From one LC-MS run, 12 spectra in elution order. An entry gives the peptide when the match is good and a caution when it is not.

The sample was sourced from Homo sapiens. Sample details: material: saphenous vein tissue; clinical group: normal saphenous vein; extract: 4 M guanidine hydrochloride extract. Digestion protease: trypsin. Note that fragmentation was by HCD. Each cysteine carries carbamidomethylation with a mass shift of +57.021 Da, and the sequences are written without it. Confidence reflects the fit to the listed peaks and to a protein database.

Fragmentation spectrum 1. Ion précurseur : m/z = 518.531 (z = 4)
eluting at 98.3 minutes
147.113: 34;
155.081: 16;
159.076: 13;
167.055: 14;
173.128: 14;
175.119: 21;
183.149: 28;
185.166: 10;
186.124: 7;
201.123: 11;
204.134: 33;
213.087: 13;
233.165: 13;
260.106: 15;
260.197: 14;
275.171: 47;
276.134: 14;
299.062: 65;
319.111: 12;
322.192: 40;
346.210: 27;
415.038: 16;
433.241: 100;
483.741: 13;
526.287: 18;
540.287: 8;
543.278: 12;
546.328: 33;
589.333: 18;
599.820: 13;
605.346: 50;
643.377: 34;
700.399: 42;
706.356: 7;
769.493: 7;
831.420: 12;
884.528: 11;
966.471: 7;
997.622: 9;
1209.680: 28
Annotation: y1 +K (147.113), y2 +G (204.134), y3 +A (275.171), y4 +A (346.210), y5 +S (433.241), y6 +I (546.328), y7 +P (643.377), y7^2 (322.192), y8 +G (700.399), b2 +QF (276.134), y2-H2O (186.124), b8-NH3 (966.471), b8-NH3^2 (483.741), b12-NH3^2 (706.356), int(GP) (155.081), int(SA) (159.076), int(IS-CO) (173.128), int(IS) (201.123)
Best match: QFHAEKEIIFQGPISAAGK
Certainty: 99%
Modified residues: none | Molecular formula: C95H147N25O27 | Bonds covered: 9 of 18

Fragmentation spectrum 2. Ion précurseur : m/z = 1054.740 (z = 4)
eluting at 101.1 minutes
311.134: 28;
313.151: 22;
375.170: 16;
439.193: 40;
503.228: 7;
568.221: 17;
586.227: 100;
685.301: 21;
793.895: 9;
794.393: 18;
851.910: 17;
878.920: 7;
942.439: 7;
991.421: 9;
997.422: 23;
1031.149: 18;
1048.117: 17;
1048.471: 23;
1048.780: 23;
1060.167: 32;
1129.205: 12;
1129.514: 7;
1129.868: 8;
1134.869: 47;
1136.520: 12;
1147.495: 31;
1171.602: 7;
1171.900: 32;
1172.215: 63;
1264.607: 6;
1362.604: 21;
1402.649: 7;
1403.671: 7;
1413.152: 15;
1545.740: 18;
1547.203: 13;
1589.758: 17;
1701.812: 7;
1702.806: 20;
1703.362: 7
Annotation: y9 (1264.607), y12^2 +GKH (793.895), y13 +N[Deamidated] (1701.812), y18^2 (1147.495), y22^2 (1362.604), y26^2 (1545.740), y29^3 +PQS (1134.869), b3-NH3 (311.134), b4-NH3 (439.193), int(PQS) (313.151)
Best match: QAQQMVQPQSPVAVSQSKPGCYDN[Deamidated]GKHYQINQQWER
Certainty: 55%

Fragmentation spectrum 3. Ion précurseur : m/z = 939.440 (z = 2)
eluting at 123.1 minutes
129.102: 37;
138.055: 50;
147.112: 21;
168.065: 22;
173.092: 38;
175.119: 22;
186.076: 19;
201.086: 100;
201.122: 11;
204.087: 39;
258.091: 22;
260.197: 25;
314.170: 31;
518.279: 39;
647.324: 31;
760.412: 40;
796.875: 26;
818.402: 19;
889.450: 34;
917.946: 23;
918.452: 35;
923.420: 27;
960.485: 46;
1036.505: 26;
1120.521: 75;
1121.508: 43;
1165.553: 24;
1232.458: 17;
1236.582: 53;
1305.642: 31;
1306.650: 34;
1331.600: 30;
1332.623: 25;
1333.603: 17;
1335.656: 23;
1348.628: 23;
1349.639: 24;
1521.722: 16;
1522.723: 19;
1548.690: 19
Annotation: y1 +K (147.112), y2 +L (260.197), y4 +EE (518.279), y5 +E (647.324), y6 +L (760.412), y7 +E (889.450), y8 +A (960.485), y9 +C (1120.521), y11 +GK[Carbamyl] (1348.628), b2 +AE (201.086), b3 +L (314.170), y1-H2O (129.102), y11-NH3 (1331.600), a2 (173.092), int(LS) (201.122), y11 isotope (1349.639)
Best match: AELSEGK[Carbamyl]CAELEEELK
Certainty: 65%
Competing matches: [Carbamyl]-AELSEGKCAELEEELK (confidence 30%)

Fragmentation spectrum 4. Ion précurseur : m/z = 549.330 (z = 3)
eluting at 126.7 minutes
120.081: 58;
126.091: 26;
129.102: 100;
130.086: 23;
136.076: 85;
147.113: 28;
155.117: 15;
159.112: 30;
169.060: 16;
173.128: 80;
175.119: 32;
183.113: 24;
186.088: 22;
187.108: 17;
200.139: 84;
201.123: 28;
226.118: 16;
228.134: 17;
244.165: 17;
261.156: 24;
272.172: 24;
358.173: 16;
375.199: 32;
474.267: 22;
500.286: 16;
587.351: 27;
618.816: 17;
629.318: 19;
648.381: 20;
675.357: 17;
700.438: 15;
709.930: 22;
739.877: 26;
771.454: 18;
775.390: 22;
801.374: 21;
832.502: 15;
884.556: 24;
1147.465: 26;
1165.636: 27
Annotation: y1 +K (147.113), y2 +N (261.156), y3 +N (375.199), y4 +V (474.267), y5 +L (587.351), y6 +I (700.438), y8 +AL (884.556), y1-H2O (129.102), y1-NH3 (130.086), y3-NH3 (358.173)
Best match: [Acetyl]-NLKNLHALILVNNK
Certainty: 60%
Competing matches: NLK[Acetyl]NLHALILVNNK (confidence 35%)

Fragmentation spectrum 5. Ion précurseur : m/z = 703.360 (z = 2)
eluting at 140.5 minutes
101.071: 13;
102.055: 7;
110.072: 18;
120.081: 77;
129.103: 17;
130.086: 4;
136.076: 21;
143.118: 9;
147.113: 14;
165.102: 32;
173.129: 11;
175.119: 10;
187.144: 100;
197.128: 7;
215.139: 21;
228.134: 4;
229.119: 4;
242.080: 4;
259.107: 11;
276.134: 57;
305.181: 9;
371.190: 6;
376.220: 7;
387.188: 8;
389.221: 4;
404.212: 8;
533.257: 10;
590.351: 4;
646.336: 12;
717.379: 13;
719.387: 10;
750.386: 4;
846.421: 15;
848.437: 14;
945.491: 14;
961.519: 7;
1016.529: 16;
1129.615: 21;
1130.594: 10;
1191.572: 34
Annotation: y1 +K (147.113), y3 +QE (404.212), y4 +E (533.257), y5 +L (646.336), y6 +A (717.379), y7 +E (846.421), y8 +V (945.491), y9 +A (1016.529), y10 +L (1129.615), b2 +FQ (276.134), b3 +L (389.221), y1-H2O (129.103), y1-NH3 (130.086), y3-NH3 (387.188), b2-NH3 (259.107), int(VE) (229.119), int(LEQ) (371.190), Imm-Q (101.071), Imm-E (102.055), Imm-F (120.081)
Best match: FQLAVEALEQEK with an M+1 precursor
Certainty: 90%
Modified residues: none | Molecular formula: C63H101N15O21 | Bonds covered: 9 of 11

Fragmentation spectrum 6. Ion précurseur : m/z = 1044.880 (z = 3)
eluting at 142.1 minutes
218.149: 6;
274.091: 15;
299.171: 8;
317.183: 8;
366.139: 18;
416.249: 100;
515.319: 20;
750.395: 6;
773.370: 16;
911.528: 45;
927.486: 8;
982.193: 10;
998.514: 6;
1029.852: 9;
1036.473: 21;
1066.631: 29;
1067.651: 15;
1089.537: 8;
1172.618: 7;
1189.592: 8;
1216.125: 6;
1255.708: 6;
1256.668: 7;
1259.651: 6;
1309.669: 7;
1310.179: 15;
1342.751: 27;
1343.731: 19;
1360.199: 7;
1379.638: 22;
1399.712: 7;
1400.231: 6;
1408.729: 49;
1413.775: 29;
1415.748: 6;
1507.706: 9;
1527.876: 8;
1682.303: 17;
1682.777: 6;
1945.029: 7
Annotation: y2 +AK (218.149), y4 +PT (416.249), y5 +V (515.319), y8 +PWI (911.528), y11 +SEK (1255.708), y12 +S (1342.751), y13 +A (1413.775), y18 (1945.029), y26^2 (1360.199), y27^2 +P (1408.729), y28^3 +K (982.193), b3 +STK (317.183), b11 (1089.537), b25^2 (1309.669), y27-H2O^2 (1399.712), y27-NH3^2 (1400.231), b3-H2O (299.171), b8-NH3 (773.370), b25^2 isotope (1310.179)
Best match: STKPTTSSALDVSETTLASSEKPWIVPTAK
Certainty: 90%
Modified residues: none | Molecular formula: C137H226N34O49 | Bonds covered: 12 of 29

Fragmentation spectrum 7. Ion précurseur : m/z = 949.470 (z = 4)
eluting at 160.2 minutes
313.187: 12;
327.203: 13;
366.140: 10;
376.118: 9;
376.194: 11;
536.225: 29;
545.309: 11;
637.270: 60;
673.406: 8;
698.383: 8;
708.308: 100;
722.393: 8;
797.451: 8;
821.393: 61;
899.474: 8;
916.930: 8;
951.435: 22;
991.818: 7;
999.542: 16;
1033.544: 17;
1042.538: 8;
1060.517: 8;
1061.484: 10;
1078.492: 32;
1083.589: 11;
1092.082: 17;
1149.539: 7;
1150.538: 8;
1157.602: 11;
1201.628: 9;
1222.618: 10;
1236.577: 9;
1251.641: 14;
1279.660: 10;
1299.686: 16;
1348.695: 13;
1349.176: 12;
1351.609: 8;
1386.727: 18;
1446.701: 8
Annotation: y3 +NSR (376.194), y4 +C (536.225), y5 +T (637.270), y6 +A (708.308), y7 +I (821.393), y9 +QE (1078.492), y10 +A (1149.539), y11 +S (1236.577), y12 +D (1351.609), b3 +LNV (327.203), b5 +FA (545.309), b6 +K (673.406), b12 (1299.686), b13 +S (1386.727), b20^2 (1042.538), b21^2 +V (1092.082), b22^2 +M (1157.602), b24^2 +ED (1279.660), b28^3 (991.818), y9-NH3 (1061.484), b20-H2O^2 (1033.544), b21-NH3^2 (1083.589), int(MED) (376.118), y10 isotope (1150.538)
Best match: LNVFAKPEATEVSPNKGTLSVMEDSAQEIATCNSR with an M+1 precursor
Certainty: 90%
Modified residues: only the fixed ones | Molecular formula: C159H261N45O58S2 | Bonds covered: 17 of 34

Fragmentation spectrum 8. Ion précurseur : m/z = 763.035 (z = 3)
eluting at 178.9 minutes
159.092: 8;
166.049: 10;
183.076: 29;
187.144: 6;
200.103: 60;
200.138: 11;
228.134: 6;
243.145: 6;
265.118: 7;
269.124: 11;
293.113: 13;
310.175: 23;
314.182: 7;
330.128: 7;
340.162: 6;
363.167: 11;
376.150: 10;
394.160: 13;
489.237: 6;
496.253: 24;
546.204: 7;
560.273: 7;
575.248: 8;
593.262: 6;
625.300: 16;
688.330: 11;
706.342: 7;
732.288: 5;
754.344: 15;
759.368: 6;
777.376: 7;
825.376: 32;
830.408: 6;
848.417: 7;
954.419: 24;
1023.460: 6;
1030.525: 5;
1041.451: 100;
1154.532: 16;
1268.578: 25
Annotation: y2 +YK (310.175), y3 +W (496.253), y4 +E (625.300), y5 +E (754.344), y6 +A (825.376), y7 +E (954.419), y8 +S (1041.451), y9 +I (1154.532), y10 +N (1268.578), b2 +AQ (200.103), b3 +Y (363.167), b5 +ET (593.262), b6 +I (706.342), b7 +A (777.376), b8 +A (848.417), b2-NH3 (183.076), b5-H2O (575.248), b6-H2O (688.330), b7-H2O (759.368), b8-H2O (830.408), int(NI-CO) (200.138), int(NI) (228.134), int(AK[Carbamyl]) (243.145), int(YE-CO) (265.118), int(YE) (293.113), int(AAK[Carbamyl]) (314.182), int(EAE) (330.128), int(YET-H2O) (376.150), int(YET) (394.160), Imm-W (159.092)
Best match: AQYETIAAK[Carbamyl]NISEAEEWYK
Certainty: 99%
Modified residues: carbamylation on K9 | Molecular formula: C102H151N25O35 | Bonds covered: 15 of 18

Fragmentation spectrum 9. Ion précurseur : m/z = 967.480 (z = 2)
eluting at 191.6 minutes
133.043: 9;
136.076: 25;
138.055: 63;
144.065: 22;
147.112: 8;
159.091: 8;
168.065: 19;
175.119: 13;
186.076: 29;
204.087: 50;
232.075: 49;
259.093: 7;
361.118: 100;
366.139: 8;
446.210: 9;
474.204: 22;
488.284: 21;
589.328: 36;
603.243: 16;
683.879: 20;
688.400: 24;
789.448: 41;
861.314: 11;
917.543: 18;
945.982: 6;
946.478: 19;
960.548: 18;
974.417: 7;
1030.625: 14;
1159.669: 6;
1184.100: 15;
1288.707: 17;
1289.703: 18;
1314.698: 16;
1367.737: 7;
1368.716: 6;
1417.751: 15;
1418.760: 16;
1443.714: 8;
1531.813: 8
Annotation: y1 +K (147.112), y4 +NNL (488.284), y5 +T (589.328), y6 +V (688.400), y7 +T (789.448), y8 +K (917.543), y9 +L (1030.625), y10 +E (1159.669), y11 +E (1288.707), y12 +E (1417.751), Imm-C(cam) (133.043), y11 isotope (1289.703), y12 isotope (1418.760)
Best match: [Carbamyl]-CAELEEELKTVTNNLK
Certainty: 65%
Competing matches: CAELEEELK[Carbamyl]TVTNNLK (confidence 35%)

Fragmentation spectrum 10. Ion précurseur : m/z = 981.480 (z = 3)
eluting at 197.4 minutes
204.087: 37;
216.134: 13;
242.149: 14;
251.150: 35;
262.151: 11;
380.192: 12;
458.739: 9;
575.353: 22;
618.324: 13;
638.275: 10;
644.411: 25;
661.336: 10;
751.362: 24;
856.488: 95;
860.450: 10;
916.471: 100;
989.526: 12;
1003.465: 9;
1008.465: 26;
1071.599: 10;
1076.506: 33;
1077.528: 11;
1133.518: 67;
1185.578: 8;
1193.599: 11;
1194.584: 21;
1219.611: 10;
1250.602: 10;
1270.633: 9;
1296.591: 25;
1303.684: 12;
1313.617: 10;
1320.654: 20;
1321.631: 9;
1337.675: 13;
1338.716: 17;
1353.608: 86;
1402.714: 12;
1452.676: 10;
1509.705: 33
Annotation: y2 +SR (262.151), y5 +SLI (575.353), y8 +PED (916.471), y8^2 (458.739), y9 +C (1076.506), y10 +G (1133.518), y11 +Y (1296.591), y12 +G (1353.608), y13 +V (1452.676), y14 +G (1509.705), b5 (618.324), b7 +LE (860.450), a2 (216.134)
Best match: KDFNLLEQTETLGVGYGCPEDSLISR with an M+1 precursor
Certainty: 90%
Modified residues: only the fixed ones | Molecular formula: C127H201N33O45S | Bonds covered: 11 of 25

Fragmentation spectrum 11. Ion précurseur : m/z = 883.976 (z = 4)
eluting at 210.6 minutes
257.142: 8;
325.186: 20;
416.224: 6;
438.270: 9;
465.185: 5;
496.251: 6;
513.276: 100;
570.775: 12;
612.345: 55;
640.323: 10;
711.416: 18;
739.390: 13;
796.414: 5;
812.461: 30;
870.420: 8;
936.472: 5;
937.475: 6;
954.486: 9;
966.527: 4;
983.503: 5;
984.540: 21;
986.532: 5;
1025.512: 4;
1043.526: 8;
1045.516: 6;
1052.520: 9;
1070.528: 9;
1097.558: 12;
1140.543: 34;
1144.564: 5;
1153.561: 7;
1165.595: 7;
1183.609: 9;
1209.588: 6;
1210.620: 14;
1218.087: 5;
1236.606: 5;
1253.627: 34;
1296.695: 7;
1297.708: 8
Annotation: y4 (416.224), y5 +P (513.276), y5^2 (257.142), y6 +V (612.345), y7 +V (711.416), y8 +T (812.461), y10 +TA (984.540), b5 (640.323), b6 +V (739.390), b7 +G (796.414), b9 +SA (954.486), b10 +A (1025.512), b11 +D (1140.543), b11^2 (570.775), b12 +I (1253.627), y5-NH3 (496.251), y10-H2O (966.527), b9-H2O (936.472), b12-NH3 (1236.606), b22-NH3^2 (1153.561), int(PIN) (325.186), int(IPIN) (438.270), b9-H2O isotope (937.475)
Best match: [Carbamyl]-MSHLKVGSAADIPINISETDLSLLTATVVPPSGR
Certainty: 90%
Modified residues: carbamylation on the N-terminus | Molecular formula: C153H258N42O51S | Bonds covered: 13 of 33

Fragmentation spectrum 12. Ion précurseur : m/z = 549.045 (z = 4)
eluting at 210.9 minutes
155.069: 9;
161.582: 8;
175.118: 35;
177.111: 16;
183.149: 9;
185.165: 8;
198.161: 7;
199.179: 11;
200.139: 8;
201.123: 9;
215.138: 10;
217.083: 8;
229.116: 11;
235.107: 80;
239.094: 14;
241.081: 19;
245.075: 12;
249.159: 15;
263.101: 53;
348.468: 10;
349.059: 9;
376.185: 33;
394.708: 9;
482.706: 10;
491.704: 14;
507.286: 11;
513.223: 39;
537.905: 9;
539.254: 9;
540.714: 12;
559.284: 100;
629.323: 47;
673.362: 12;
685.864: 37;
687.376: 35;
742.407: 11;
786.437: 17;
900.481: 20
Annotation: y1 +R (175.118), y5 (559.284), y6 +K (687.376), y7 +V (786.437), y8 +N (900.481), y9^2 +L (507.286), y11^2 +DE (629.323), y12^2 +I (685.864), y13^2 +I (742.407)
Best match: [Carbamyl]-DFLYKIIDELNVKPEGTR
Certainty: 70%
Competing matches: DFLYK[Carbamyl]IIDELNVKPEGTR (confidence 30%)